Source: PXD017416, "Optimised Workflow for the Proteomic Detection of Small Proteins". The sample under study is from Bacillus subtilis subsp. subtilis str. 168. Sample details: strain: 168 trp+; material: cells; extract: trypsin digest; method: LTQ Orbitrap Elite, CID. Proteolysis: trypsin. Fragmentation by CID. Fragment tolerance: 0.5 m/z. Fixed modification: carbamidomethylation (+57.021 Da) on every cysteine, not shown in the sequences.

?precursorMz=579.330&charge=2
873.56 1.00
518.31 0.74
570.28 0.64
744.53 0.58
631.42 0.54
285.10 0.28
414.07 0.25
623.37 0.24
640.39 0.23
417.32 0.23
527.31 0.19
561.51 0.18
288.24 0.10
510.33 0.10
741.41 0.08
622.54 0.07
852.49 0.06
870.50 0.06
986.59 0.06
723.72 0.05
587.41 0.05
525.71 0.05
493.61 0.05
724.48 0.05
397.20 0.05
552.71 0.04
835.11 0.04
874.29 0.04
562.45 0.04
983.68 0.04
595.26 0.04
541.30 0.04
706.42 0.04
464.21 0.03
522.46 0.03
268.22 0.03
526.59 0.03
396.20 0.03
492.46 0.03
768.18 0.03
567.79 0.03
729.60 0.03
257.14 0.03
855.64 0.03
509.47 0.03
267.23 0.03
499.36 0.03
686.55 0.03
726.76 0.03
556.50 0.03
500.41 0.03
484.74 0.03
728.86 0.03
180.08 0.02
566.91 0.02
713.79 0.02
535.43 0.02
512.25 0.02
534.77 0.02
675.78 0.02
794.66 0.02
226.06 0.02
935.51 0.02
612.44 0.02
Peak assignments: 873.56 is y7, 518.31 is y4, 570.28 is precursor-H2O^2, 744.53 is y6, 631.42 is y5, 285.10 is b3, 414.07 is b4, 623.37 is b6-NH3, 640.39 is b6, 417.32 is y3, 527.31 is b5, 288.24 is y2, 510.33 is b5-NH3, 741.41 is b7, 852.49 is b8-H2O, 870.50 is b8, 986.59 is y8, 397.20 is b4-NH3, 983.68 is b9, 268.22 is b3-NH3, 396.20 is b4-H2O, 257.14 is a3, 267.23 is b3-H2O
Assignment: NGLELLTELR - 99%
PTMs: none | Matched intensity: 79% | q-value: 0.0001 | Protein: Transcriptional regulatory protein MalR (malR, O05251) | Organism: Bacillus subtilis | Measured neutral mass: 1156.645 Da | Order not fixed by the main ion series: N1-G2